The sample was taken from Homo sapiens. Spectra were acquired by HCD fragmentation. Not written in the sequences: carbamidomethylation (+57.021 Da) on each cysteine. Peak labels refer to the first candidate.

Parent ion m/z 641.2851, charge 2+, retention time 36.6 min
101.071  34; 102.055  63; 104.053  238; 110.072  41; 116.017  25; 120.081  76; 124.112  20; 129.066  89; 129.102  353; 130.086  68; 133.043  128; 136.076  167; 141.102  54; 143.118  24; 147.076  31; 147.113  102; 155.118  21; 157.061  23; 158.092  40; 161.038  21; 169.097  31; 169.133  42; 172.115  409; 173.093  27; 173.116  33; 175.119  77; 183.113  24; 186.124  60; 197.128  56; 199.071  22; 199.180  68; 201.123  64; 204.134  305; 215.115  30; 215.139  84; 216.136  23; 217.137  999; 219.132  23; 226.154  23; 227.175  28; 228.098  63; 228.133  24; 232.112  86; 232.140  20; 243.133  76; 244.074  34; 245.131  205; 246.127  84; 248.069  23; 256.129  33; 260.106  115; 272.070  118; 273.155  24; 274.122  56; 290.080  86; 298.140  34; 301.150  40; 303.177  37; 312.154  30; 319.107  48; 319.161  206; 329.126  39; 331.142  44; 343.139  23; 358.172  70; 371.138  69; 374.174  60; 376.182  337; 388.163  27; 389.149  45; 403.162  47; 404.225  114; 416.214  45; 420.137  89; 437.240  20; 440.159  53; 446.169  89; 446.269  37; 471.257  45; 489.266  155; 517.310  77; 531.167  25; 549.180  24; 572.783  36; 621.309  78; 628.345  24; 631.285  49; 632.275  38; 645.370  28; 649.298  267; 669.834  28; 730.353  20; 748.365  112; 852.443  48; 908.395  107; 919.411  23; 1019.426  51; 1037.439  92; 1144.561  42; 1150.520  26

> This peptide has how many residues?
Peptide length = 11 residues.

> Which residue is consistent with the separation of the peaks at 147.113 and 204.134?
It works out to 57.021, which fits glycine (G) (residue mass 57.021).

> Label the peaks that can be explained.
102.055 [E immonium] | 104.053 [M immonium] | 129.102 [y1-H2O] | 130.086 [y1-NH3] | 133.043 [C(cam) immonium] | 147.113 [y1] | 186.124 [y2-H2O] | 204.134 [y2] | 215.139 [int. LE-CO] | 217.137 [a2] | 232.112 [int. CV-CO] | 243.133 [int. LE] | 245.131 [b2] | 246.127 [int. CL-CO] | 260.106 [int. CV] | 272.070 [int. EC-H2O] | 274.122 [int. CL] | 290.080 [int. EC] | 301.150 [y3-H2O] | 319.161 [y3] | 331.142 [int. CLG] | 358.172 [y4-H2O] | 371.138 [int. ECV-H2O] | 374.174 [b3] | 376.182 [y4] | 389.149 [int. ECV] | 403.162 [int. LEC] | 420.137 [int. CVC] | 446.169 [int. CLGN(deam)] | 489.266 [y5] | 549.180 [int. ECVC] | 632.275 [p-H2O++] | 649.298 [y6] | 748.365 [y7] | 908.395 [y8] | 1019.426 [y9-H2O] | 1037.439 [y9] | 1150.520 [y10]

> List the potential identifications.
MLECVCLGN(deam)GK 0.99

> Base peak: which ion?
Ion: a2. m/z: 217.137. Corresponds to the first 2 residues (ML), charge 1+, minus CO.

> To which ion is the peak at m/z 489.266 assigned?
For m/z 489.266, the assignment is y5: the last 5 residues (LGNGK), charge 1+.